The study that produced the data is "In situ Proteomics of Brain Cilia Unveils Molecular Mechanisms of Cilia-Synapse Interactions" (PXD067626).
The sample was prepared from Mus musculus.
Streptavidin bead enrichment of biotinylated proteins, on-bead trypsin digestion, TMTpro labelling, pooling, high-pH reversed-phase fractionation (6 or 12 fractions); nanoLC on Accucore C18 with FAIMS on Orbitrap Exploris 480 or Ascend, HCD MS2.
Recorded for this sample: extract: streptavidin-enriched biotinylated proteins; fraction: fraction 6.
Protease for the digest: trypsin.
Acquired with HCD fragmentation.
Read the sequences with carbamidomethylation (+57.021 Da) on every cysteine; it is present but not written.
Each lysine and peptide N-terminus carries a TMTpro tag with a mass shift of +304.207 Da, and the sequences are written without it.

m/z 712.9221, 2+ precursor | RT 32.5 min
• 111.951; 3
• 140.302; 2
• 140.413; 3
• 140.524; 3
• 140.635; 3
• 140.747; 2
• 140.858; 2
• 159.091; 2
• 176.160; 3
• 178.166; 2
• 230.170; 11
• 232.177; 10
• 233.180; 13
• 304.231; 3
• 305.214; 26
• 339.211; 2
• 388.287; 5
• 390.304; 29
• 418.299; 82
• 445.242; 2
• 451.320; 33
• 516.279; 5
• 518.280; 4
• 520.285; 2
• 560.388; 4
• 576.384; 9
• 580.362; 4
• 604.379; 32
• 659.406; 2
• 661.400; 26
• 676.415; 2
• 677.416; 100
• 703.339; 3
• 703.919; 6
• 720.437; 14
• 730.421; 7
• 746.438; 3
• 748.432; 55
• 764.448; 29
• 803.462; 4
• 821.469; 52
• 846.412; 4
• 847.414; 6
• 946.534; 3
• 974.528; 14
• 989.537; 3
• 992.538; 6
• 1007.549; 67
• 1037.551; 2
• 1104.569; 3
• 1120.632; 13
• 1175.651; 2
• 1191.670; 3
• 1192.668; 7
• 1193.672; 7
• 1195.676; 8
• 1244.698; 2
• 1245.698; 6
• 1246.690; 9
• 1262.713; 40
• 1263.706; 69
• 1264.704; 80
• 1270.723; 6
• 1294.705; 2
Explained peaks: immonium W 159.091; tag ion 305.214; a(1) 390.304; b(1) 418.299; y(1) 451.320; a(2) 576.384; y(2) 580.362; b(2) 604.379; y(3)-H2O 659.406; b(3) 661.400; y(3) 677.416; prec-H2O++ 703.919; a(4) 720.437; b(4)-H2O 730.421; y(4)-H2O 746.438; b(4) 748.432; y(4) 764.448; y(5)-H2O 803.462; y(5) 821.469; a(6) 946.534; b(6) 974.528; y(6)-H2O 989.537; y(6) 1007.549
Call: LWGSPEK (99%)
Modifications: only the fixed ones
Chemical formula: C54[13C]14H107N11[15N]4O17
Matched intensity: 62%
Backbone bonds with an ion: 6 of 6
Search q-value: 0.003
Precursor neutral mass: 1423.830 Da